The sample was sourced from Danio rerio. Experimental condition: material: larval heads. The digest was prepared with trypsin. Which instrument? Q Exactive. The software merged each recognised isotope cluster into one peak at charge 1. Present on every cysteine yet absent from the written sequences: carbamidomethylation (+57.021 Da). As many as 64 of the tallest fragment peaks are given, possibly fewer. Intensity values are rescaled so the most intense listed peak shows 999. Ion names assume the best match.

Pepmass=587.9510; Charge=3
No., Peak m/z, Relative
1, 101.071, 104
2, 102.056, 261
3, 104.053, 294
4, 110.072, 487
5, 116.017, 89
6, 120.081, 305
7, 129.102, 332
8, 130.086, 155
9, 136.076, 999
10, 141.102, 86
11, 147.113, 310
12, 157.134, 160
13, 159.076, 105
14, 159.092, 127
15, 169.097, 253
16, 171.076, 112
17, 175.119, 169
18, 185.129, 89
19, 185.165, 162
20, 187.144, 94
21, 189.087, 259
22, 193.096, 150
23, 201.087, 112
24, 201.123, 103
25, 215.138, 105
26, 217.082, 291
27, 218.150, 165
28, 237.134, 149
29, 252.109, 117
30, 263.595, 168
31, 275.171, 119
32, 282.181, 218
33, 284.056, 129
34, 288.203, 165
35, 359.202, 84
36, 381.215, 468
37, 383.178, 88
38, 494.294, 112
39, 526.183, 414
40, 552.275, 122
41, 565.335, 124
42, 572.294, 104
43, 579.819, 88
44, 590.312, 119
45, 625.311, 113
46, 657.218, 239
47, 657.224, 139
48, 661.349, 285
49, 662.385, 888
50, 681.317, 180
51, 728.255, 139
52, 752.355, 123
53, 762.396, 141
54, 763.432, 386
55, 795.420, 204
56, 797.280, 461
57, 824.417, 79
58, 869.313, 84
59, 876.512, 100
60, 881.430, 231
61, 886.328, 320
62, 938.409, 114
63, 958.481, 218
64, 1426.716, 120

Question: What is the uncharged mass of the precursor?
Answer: From (m/z − 1.00728) × 3 we get 1760.831 Da.

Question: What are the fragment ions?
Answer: 136.076 [Y immonium], 662.385 [y6], 110.072 [H immonium], 381.215 [y3], 797.280 [b7-H2O], 526.183 [b4], 763.432 [y7], 129.102 [y1-H2O], 886.328 [b8], 147.113 [y1], 104.053 [M immonium], 169.097 [PA internal], 282.181 [PAI internal], 263.595 [b4²⁺], 218.150 [y2], 157.134 [AL-CO internal], 130.086 [y1-NH3], 728.255 [b6], 657.224 [b5], 565.335 [y5], 252.109 [b2], 494.294 [y4], 159.076 [AS internal], 215.138 [LT internal], 201.123 [y2-NH3], 876.512 [y8], 187.144 [LT-CO internal], 185.129 [AL internal], 141.102 [PA-CO internal], 869.313 [b8-NH3]

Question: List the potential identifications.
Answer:
- HNNCMASALTPAIYAK (99%)

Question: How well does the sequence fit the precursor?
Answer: From the calculated m/z, 587.9519, an error of -1.5 ppm follows.

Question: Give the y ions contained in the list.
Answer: y1, y2, y3, y4, y5, y6, y7 and y8.